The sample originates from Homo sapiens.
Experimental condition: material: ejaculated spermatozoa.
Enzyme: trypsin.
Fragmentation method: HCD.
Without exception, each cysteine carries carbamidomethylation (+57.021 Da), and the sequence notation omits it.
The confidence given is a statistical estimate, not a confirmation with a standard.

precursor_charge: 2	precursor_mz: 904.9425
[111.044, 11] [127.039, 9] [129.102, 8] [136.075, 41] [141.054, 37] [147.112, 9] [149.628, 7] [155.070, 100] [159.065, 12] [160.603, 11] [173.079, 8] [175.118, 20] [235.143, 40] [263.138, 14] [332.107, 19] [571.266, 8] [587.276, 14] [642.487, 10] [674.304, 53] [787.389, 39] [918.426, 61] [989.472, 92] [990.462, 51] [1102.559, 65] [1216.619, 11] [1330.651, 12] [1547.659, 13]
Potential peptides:
1. VYTN(+0.98)DILAMLSPEGER [very high, 98%]
Chemical formula: C78H125N19O28S
Precursor mass error: +2.3 ppm
Matched intensity: 60%
Backbone bonds with an ion: 9 of 15
Protein: Dynein axonemal heavy chain 6 (DNAH6, Q9C0G6)
Protein positions: 1249-1264
Organism: Homo sapiens
Neutral mass: 1807.870 Da
Stretches of unproven order: V1-Y2, T3-N4, D5-I6, P12-E15
Marked peaks: {"136.075": "imm. Y", "175.118": "y1", "235.143": "a2", "263.138": "b2", "332.107": "int. TN(+0.98)D", "587.276": "y5", "674.304": "y6", "787.389": "y7", "918.426": "y8", "989.472": "y9", "1102.559": "y10", "1330.651": "y12"}